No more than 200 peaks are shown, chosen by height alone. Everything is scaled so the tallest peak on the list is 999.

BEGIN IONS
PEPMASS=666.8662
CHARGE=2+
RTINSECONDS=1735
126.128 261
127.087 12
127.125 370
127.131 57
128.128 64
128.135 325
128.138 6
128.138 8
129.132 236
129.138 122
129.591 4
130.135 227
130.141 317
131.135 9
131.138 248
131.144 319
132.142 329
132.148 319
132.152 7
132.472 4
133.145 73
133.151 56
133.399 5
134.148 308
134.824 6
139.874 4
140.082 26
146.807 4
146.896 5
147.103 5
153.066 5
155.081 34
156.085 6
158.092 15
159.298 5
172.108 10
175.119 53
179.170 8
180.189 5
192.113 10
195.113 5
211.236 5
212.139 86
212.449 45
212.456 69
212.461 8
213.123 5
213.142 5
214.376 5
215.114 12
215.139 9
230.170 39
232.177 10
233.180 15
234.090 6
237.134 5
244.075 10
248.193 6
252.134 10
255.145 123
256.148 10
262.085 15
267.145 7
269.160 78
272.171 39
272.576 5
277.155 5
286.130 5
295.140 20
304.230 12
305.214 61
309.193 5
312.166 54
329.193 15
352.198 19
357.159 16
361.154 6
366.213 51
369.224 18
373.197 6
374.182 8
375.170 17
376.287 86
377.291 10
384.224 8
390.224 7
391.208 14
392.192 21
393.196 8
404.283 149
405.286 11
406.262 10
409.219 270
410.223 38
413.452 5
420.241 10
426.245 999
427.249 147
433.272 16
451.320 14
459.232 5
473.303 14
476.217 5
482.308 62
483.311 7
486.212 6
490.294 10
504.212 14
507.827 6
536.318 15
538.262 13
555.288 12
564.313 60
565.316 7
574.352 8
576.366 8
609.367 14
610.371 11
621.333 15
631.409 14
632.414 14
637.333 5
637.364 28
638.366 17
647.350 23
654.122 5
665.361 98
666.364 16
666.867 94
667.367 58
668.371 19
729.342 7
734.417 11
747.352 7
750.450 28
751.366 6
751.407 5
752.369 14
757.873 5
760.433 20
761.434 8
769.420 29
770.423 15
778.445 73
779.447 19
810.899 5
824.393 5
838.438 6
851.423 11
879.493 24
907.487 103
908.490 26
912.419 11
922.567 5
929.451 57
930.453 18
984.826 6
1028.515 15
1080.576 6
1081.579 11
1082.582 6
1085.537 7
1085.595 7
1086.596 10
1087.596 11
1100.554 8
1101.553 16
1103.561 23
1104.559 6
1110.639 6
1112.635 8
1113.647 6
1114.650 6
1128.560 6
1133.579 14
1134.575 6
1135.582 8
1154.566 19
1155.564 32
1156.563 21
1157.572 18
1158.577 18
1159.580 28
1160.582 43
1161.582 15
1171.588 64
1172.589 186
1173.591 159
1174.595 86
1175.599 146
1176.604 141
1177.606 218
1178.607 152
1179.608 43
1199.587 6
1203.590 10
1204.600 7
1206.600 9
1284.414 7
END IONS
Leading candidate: (tmtpro)-VC(cam)TLEPGPR
Confidence: 0.99
Calculated monoisotopic mass: 1331.7192 Da
Precursor error: -1.0 ppm
Share of listed intensity explained: 70%
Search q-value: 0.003
Taxon: Rattus norvegicus
Stretches of unproven order: T3-L4
Interpreted peaks: 126.128 tag reporter, 127.087 internal PG-28, 127.125 tag reporter, 127.131 tag reporter, 128.128 tag reporter, 128.135 tag reporter, 128.138 tag reporter, 128.138 tag reporter, 129.132 tag reporter, 129.138 tag reporter, 130.135 tag reporter, 130.141 tag reporter, 131.135 tag reporter, 131.138 tag reporter, 131.144 tag reporter, 132.142 tag reporter, 132.148 tag reporter, 132.152 tag reporter, 133.145 tag reporter, 133.151 tag reporter, 134.148 tag reporter, 155.081 internal PG, 156.085 internal PG 13C, 158.092 y1-17, 175.119 y1, 215.139 internal TL, 234.090 internal C(cam)T-28, 244.075 internal C(cam)T-18, 252.134 internal PGP, 255.145 y2-17, 256.148 y2-17 13C, 262.085 internal C(cam)T, 272.171 y2, 305.214 whole tag, 312.166 y3-17, 329.193 y3, 357.159 internal C(cam)TL-18, 375.170 internal C(cam)TL, 376.287 a1, 377.291 a1 13C, 404.283 b1, 405.286 b1 13C, 409.219 y4-17, 410.223 y4-17 13C, 426.245 y4, 427.249 y4 13C, 504.212 internal C(cam)TLE, 536.318 a2, 538.262 y5-17, 555.288 y5, 564.313 b2, 565.316 b2 13C, 637.364 a3, 638.366 a3 13C, 647.350 b3-18, 666.867 parent^2, 667.367 parent^2 13C, 750.450 a4, 751.407 y7-18, 760.433 b4-18, 761.434 b4-18 13C, 769.420 y7, 770.423 y7 13C, 778.445 b4, 779.447 b4 13C, 879.493 a5, 907.487 b5, 908.490 b5 13C, 912.419 y8-17, 929.451 y8, 930.453 y8 13C

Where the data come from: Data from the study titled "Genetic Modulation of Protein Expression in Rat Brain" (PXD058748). The sample comes from Rattus norvegicus. Recorded for this sample: material: whole brain. enzyme=trypsin. Spectra were recorded on Orbitrap Fusion using HCD fragmentation.